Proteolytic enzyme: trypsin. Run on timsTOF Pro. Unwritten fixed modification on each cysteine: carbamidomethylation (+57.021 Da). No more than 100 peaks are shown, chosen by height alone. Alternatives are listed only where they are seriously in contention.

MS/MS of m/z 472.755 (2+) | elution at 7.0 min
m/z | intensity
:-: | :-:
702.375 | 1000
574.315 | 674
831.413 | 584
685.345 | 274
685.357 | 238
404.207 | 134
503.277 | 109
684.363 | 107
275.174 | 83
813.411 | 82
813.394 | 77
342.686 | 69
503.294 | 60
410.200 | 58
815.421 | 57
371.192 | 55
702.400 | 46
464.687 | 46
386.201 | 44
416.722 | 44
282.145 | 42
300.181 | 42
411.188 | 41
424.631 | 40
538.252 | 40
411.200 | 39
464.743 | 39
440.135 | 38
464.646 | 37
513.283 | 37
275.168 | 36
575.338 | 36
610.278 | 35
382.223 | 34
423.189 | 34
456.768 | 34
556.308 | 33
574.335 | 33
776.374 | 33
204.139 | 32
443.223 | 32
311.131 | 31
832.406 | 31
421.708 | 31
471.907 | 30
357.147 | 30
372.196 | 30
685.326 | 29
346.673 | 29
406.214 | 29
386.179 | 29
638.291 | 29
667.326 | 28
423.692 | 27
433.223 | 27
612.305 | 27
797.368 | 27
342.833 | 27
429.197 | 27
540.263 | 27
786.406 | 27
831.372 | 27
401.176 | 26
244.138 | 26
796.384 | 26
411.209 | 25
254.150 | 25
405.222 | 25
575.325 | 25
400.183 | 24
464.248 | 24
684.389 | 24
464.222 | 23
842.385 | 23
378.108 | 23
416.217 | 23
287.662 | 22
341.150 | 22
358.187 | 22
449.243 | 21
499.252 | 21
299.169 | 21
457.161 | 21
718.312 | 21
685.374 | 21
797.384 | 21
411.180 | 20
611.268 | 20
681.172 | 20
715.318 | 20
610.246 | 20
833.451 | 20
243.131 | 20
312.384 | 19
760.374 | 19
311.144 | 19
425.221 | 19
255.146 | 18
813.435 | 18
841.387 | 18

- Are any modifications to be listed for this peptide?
  No, nothing to report.

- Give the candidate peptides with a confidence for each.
  LEQAVEAGK
Certainty: near certain, 99%

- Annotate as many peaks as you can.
  275.174 (y3), 404.207 (y4), 503.277 (y5), 574.315 (y6), 287.662 (y6²⁺), 702.375 (y7), 831.413 (y8), 416.217 (y8²⁺), 243.131 (b2), 371.192 (b3), 386.201 (y4-H2O), 556.308 (y6-H2O), 684.363 (y7-H2O), 685.357 (y7-NH3), 342.686 (y7-H2O²⁺), 813.411 (y8-H2O), 464.248 (prec-NH3²⁺), 299.169 (QAV internal), 372.196 (b3 M+1)

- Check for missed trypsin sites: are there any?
  There are none.

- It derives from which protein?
  Large ribosomal subunit protein uL15 (rplO, Q9A8T4), residues 82 to 90.

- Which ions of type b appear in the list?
  b2 and b3.